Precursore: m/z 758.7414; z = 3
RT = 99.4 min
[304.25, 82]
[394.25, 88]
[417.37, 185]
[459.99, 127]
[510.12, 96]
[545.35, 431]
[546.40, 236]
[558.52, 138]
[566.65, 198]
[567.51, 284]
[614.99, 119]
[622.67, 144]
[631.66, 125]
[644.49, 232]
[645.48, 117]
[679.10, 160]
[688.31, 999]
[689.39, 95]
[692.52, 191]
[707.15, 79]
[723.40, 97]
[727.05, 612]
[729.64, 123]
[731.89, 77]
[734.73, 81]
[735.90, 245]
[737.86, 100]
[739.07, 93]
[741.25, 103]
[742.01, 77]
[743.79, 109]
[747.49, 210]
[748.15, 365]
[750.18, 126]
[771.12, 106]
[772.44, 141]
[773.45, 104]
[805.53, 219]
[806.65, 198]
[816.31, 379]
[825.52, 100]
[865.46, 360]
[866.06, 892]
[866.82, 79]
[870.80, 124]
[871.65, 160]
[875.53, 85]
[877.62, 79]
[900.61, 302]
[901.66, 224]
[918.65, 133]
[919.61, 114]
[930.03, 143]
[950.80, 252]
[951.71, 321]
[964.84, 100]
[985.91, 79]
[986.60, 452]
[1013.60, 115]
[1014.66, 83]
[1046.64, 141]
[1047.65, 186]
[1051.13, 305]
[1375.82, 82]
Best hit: (+229.16)-QQM(+15.99)TALQSQLQQVQLER (prob. 99%)
Chemical formula: C92[13C]4H165N28[15N]O32S | Calculated mass: 2273.2001 Da | Precursor mass error: +1.0 ppm | Explained intensity: 42% | Backbone bonds with an ion: 12 of 16 | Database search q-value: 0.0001 | Protein match: Golgin subfamily A member 3 (GOLGA3, Q08378) | Protein's organism: Homo sapiens | Measured neutral mass: 2273.202 Da | Order not shown by the fragments: Q1-T4, E16-R17
Identified fragments:
ion	m/z
y2	304.25
y3	417.37
y4	545.35
b8-H2O²⁺	558.52
b8²⁺	567.51
y10²⁺	614.99
b9-H2O²⁺	622.67
b9²⁺	631.66
y5	644.49
y5 isotope	645.48
y11²⁺ or b10-H2O²⁺	679.10
b10²⁺	688.31
y13²⁺	771.12
y6	772.44
b5	805.53
b12²⁺	816.31
b13²⁺	865.46
y7	900.61
y7 isotope	901.66
b6	918.65
b15²⁺	985.91
y8	1013.60
y8 isotope	1014.66
b7	1046.64

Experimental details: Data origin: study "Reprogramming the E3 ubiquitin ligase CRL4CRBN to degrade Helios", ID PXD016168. The sample was prepared from Homo sapiens. The sample: run type: fraction series; strain: Jurkat; material: cells; health: T-cell acute lymphoblastic leukemia cell line; time: 4 hours; tmt channels: vehicle (DMSO) x3, ALV1 1 µM, ALV2 1 µM; fraction: 19. The digestion used trypsin. Setup: Orbitrap Fusion Lumos, CID. Fragment tolerance: 0.5 m/z.